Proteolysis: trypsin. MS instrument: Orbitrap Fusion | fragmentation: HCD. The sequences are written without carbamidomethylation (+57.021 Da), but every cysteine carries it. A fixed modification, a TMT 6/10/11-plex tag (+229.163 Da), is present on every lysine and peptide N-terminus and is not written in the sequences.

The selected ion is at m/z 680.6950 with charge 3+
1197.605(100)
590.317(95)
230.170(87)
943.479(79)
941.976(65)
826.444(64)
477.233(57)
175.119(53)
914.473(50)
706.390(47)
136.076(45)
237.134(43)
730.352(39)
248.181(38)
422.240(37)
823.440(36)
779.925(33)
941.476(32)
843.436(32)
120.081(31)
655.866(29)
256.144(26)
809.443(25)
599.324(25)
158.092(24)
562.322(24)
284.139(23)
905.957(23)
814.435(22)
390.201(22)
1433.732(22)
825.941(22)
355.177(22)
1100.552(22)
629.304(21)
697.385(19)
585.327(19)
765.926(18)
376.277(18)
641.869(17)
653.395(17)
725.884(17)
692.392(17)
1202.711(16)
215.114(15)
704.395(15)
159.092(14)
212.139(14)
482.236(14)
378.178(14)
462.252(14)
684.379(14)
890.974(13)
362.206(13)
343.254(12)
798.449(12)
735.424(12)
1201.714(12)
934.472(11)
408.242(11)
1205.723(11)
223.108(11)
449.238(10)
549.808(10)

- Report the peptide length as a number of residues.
  Peptide length = 15 residues.

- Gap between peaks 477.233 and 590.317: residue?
  A gap of 113.084 fits leucine or isoleucine (L/I), residue mass 113.084.

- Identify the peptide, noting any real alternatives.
  CSLPRPWALTFSYGR [almost certain, 99%]

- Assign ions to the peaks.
  175.119: y1; 482.236: y4; 629.304: y5; 730.352: y6; 843.436: y7; 914.473: y8; 1100.552: y9; 1197.605: y10; 725.884: y12^2; 825.941: y14^2; 390.201: b1; 477.233: b2; 590.317: b3; 422.240: b5^2; 599.324: b8^2; 655.866: b9^2; 706.390: b10^2; 779.925: b11^2; 823.440: b12^2; 158.092: y1-NH3; 215.114: y2-NH3; 378.178: y3-NH3; 1433.732: y12-NH3; 826.444: b5-NH3; 462.252: b6-NH3^2; 697.385: b10-H2O^2; 814.435: b12-H2O^2; 362.206: a1; 449.238: a2; 562.322: a3; 256.144: int PW-CO; 284.139: int PW; 355.177: int PWA; 120.081: Imm-F; 136.076: Imm-Y; 159.092: Imm-W; 230.170: whole tag

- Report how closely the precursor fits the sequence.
  Against the calculated m/z of 680.6944, the error is +0.9 ppm.

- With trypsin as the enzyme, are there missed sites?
  Count: 0.